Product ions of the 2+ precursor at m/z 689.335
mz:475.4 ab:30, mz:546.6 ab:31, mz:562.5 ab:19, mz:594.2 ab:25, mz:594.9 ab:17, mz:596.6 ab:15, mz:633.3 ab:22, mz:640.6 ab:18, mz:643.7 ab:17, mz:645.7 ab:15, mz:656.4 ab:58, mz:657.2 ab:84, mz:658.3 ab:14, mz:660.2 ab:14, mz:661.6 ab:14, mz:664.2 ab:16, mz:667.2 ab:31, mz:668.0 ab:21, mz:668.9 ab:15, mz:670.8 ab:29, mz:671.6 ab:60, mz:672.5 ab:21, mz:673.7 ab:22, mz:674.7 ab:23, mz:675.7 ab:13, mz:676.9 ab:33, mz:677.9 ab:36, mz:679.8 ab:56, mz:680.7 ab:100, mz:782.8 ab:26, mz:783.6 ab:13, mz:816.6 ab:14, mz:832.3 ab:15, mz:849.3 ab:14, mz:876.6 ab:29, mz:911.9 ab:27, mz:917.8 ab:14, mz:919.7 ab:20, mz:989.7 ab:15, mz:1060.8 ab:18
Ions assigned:
y5	475.4
y6	562.5
y7	633.3
y9	876.6
y10	989.7
y11	1060.8
b7	816.6
prec-H2O 2+	680.7
Leading candidate: VW(diox)ALNEASPGSSK
Estimated confidence: 85%
Calculated monoisotopic mass: 1376.6572 Da
Explained intensity: 23%
Cleavages seen: 6 of 12
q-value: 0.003
Neutral mass: 1376.655 Da
Residues whose order the peaks leave open: V1-W2, N5-E6, P9-K13

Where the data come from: Organism: Selaginella moellendorffii. The sample: run type: fraction series; material: green tissue; extract: native protein extract, size exclusion chromatography; fraction: SEC fraction 26. The digesting enzyme was trypsin. Acquisition was done on Orbitrap Fusion Lumos. Low-resolution MS/MS; allow 0.5 m/z on fragment masses.